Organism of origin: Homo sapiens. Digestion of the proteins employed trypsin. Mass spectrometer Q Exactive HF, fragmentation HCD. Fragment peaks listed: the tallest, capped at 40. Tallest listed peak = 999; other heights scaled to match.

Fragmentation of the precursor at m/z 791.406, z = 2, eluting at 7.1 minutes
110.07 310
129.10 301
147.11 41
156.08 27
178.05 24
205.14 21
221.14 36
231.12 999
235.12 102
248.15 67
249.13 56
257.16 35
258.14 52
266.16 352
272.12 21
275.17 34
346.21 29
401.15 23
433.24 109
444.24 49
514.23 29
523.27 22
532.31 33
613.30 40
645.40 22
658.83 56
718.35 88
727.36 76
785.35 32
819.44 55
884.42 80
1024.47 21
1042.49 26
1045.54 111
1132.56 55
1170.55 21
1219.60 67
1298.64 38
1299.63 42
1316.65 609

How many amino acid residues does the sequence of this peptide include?
It has 14 residues.

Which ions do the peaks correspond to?
- 147.11: y1 +K
- 275.17: y2 +Q
- 346.21: y3 +A
- 433.24: y4 +S
- 532.31: y5 +V
- 645.40: y6 +L
- 819.44: y7 +C(+71.04)
- 1045.54: y9 +PE
- 523.27: y9(2+)
- 1132.56: y10 +S
- 1219.60: y11 +S
- 1316.65: y12 +P
- 658.83: y12(2+)
- 727.36: y13(2+) +H
- 266.16: b2 +KH
- 718.35: b13(2+)
- 129.10: y1-H2O
- 257.16: y2-H2O
- 258.14: y2-NH3
- 1298.64: y12-H2O
- 1299.63: y12-NH3
- 248.15: b2-H2O
- 249.13: b2-NH3
- 235.12: internal HP
- 272.12: internal PSS
- 401.15: internal PEC(+71.04)
- 514.23: internal PEC(+71.04)L
- 613.30: internal PEC(+71.04)LV
- 110.07: imm. H

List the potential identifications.
KHPSSPEC(+71.04)LVSAQK, probability 0.90

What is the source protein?
Nuclear mitotic apparatus protein 1 (NUMA1, Q14980), residues 73 to 86.